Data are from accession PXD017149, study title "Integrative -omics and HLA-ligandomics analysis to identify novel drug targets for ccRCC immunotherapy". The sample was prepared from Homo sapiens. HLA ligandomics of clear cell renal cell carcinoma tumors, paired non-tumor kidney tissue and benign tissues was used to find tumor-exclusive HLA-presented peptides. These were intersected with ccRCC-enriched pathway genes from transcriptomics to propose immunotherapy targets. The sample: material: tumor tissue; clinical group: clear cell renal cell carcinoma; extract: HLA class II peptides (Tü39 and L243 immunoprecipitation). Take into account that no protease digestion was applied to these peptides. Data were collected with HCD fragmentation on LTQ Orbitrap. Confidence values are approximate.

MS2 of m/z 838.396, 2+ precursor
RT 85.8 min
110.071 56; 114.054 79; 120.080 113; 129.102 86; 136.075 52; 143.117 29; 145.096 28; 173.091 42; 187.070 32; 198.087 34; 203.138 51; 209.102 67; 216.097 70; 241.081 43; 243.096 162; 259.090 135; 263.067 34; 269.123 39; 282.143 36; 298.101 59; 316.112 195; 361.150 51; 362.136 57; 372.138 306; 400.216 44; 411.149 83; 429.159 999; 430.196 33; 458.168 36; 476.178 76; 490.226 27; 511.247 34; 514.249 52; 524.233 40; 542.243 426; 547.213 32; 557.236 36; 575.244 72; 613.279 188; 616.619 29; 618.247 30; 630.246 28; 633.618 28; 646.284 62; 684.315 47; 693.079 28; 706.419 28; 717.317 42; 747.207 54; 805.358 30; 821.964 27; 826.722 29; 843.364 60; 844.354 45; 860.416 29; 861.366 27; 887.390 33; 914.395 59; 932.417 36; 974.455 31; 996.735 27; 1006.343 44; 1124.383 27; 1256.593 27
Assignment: [+42.0106]-AEEGIAAGGVM[+15.9949]DVNTAL
Match confidence: secure, 99%
Modified residues: acetylation on the N-terminus and oxidation on M11; Chemical formula: C69H114N18O28S; Calculated mass: 1674.7771 Da; Bond coverage: 8 of 16; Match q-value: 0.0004
Assignments: b1 = 114.054, internal TA-CO = 145.096, internal TA = 173.091, internal EG = 187.070, internal NT-H2O = 198.087, y2 = 203.138, internal NT = 216.097, internal EE-H2O = 241.081, b2 = 243.096, internal EE = 259.090, internal M[+15.9949]D = 263.067, internal EEG-H2O = 298.101, internal EEG = 316.112, internal GGVM[+15.9949] = 361.150, internal VM[+15.9949]D = 362.136, b3 = 372.138, y4-H2O = 400.216, b4-H2O = 411.149, b4 = 429.159, internal M[+15.9949]DVN = 476.178, a5 = 514.249, b5-H2O = 524.233, b5 = 542.243, b6 = 613.279, b7 = 684.315, y8-H2O = 860.416, y10-H2O = 974.455